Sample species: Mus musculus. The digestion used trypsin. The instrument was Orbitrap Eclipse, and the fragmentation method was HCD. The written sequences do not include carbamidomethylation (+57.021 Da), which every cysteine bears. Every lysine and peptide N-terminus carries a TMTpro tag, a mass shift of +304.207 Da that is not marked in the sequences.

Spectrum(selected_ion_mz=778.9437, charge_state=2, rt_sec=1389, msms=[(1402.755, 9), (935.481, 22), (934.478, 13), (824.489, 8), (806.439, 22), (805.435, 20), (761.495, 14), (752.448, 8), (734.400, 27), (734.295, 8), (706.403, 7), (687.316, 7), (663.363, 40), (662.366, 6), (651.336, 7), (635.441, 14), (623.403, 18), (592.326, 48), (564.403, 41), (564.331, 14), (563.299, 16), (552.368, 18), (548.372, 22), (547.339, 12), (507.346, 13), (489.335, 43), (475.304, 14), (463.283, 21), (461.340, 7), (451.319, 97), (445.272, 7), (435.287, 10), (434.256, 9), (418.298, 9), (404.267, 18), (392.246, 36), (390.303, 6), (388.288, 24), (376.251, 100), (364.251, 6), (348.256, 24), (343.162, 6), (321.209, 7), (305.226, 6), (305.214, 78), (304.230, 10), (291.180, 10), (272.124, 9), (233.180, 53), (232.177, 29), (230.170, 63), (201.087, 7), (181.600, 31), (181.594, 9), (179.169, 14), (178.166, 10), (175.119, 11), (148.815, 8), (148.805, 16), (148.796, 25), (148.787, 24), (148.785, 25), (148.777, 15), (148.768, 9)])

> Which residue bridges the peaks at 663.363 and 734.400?
The separation is 71.037, consistent with alanine (A) at residue mass 71.037.

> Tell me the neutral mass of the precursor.
1555.873 Da, which is the difference m/z − 1.00728 multiplied by 2.

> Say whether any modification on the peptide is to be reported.
No modifications to list.

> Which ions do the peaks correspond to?
| m/z | ion |
|---|---|
| 451.32 | y1 |
| 552.37 | y2 |
| 623.40 | y3 |
| 752.45 | y4 |
| 392.25 | b1 |
| 463.28 | b2 |
| 592.33 | b3 |
| 663.36 | b4 |
| 734.40 | b5 |
| 805.44 | b6 |
| 934.48 | b7 |
| 445.27 | b2-H2O |
| 364.25 | a1 |
| 435.29 | a2 |
| 564.33 | a3 |
| 706.40 | a5 |
| 272.12 | int AEA |
| 343.16 | int AEAA |
| 305.21 | tag ion |

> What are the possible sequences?
SAEAAAEATK
Chance of being right: 99%